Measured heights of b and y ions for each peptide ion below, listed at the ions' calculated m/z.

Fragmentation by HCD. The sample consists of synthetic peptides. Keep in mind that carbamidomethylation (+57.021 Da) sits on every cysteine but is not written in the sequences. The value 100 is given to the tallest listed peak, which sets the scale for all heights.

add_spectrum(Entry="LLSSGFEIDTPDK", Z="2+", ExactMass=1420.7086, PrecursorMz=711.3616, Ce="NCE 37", masses=[147.113, 227.175, 262.140, 314.207, 359.193, 460.240, 575.267, 688.351, 817.394, 964.462, 1021.484, 1108.516, 1195.548, 1308.632], heights=[14, 43, 19, 6, 100, 57, 29, 22, 19, 8, 17, 12, 34, 3], label=["y1", "b2", "y2", "b3", "y3", "y4", "y5", "y6", "y7", "y8", "y9", "y10", "y11", "y12"])

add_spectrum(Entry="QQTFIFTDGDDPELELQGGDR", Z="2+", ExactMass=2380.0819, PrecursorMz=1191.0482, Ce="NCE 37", masses=[175.119, 257.124, 358.172, 404.189, 505.241, 532.247, 557.280, 645.331, 774.374, 887.458, 1113.553, 1228.580, 1343.607, 1400.629, 1515.656, 1616.703, 1763.772], heights=[21, 12, 9, 12, 4, 4, 4, 12, 7, 11, 100, 8, 3, 15, 3, 9, 4], label=["y1", "b2", "b3", "y4", "b4", "y5", "y10^2+", "y6", "y7", "y8", "y10", "y11", "y12", "y13", "y14", "y15", "y16"])

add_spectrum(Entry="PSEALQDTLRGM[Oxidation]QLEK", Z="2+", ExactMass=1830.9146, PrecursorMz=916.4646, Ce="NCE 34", masses=[147.113, 185.092, 276.155, 314.135, 385.172, 389.239, 498.256, 517.298, 584.801, 626.314, 658.319, 721.355, 722.348, 741.341, 759.901, 824.422, 843.412, 867.938, 990.540, 1091.588, 1111.574, 1168.596, 1206.615, 1315.631, 1334.673, 1443.690, 1447.757, 1518.794, 1647.837, 1685.816, 1734.869], heights=[22, 40, 27, 52, 100, 20, 27, 5, 7, 17, 8, 7, 17, 15, 8, 10, 7, 8, 5, 17, 13, 7, 18, 7, 15, 5, 12, 10, 5, 5, 7], label=["y1", "b2", "y2", "b3", "b4", "y3", "b5", "y4", "b11^2+", "b6", "b12^2+", "y6", "b13^2+", "b7", "y13^2+", "y14^2+", "b15^2+", "y15^2+", "y8", "y9", "b10", "b11", "y10", "b12", "y11", "b13", "y12", "y13", "y14", "b15", "y15"])

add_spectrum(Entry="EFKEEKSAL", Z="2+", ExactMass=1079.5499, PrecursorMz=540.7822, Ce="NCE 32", masses=[132.102, 203.139, 277.118, 290.171, 402.727, 405.213, 418.266, 439.716, 475.235, 476.261, 534.256, 547.309, 663.298, 676.351, 791.393, 804.446, 878.425, 949.463, 951.515], heights=[70, 54, 14, 12, 100, 9, 41, 8, 49, 61, 19, 42, 22, 81, 13, 85, 8, 14, 5], label=["y1", "y2", "b2", "y3", "y7^2+", "b3", "y4", "b7^2+", "b8^2+", "y8^2+", "b4", "y5", "b5", "y6", "b6", "y7", "b7", "b8", "y8"])

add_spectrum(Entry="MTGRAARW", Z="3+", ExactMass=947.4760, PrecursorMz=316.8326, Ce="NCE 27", masses=[205.097, 358.701, 409.225, 432.235, 503.272], heights=[3, 32, 100, 2, 6], label=["y1", "y6^2+", "y7^2+", "y3", "y4"])

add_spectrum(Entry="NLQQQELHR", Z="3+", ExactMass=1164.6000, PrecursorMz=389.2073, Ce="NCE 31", masses=[175.119, 213.135, 228.134, 312.178, 425.262, 554.305, 682.363, 810.422], heights=[100, 13, 13, 92, 77, 68, 74, 18], label=["y1", "y3^2+", "b2", "y2", "y3", "y4", "y5", "y6"])

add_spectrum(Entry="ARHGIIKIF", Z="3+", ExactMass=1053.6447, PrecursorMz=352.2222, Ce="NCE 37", masses=[166.086, 183.106, 211.617, 228.146, 268.159, 279.170, 365.204, 407.265, 422.226, 535.310, 648.394, 776.489], heights=[65, 52, 15, 45, 6, 8, 9, 10, 85, 100, 25, 9], label=["y1", "b3^2+", "b4^2+", "b2", "b5^2+", "y2", "b3", "y3", "b4", "b5", "b6", "b7"])